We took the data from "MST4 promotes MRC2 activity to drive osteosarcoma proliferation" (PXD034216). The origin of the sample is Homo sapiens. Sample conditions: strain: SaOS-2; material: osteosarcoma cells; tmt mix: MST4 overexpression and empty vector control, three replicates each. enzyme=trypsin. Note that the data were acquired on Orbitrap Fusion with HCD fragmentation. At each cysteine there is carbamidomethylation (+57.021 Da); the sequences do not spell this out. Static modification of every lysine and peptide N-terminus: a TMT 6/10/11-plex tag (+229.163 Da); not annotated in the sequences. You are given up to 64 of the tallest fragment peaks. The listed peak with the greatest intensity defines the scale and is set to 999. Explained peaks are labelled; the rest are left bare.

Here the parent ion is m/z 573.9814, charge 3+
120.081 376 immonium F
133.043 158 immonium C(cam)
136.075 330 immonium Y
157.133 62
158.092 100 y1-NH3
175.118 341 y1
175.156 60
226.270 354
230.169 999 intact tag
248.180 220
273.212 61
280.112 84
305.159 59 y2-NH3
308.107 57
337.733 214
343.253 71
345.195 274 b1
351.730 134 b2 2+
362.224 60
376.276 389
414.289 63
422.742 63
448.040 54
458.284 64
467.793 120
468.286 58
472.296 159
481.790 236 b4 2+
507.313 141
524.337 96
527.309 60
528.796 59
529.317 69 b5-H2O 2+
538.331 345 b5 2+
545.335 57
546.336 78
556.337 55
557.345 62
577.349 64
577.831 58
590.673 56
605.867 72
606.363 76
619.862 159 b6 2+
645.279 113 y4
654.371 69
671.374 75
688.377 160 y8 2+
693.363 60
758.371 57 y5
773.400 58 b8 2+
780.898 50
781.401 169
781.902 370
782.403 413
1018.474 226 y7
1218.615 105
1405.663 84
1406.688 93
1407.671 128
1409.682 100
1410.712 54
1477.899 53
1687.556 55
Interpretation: DKPYLYCFR 99%
Formula: C75[13C]8H124N16[15N]2O19S; Calculated mass: 1718.9220 Da; Share of listed intensity explained: 45%; Backbone bonds with an ion: 6 of 8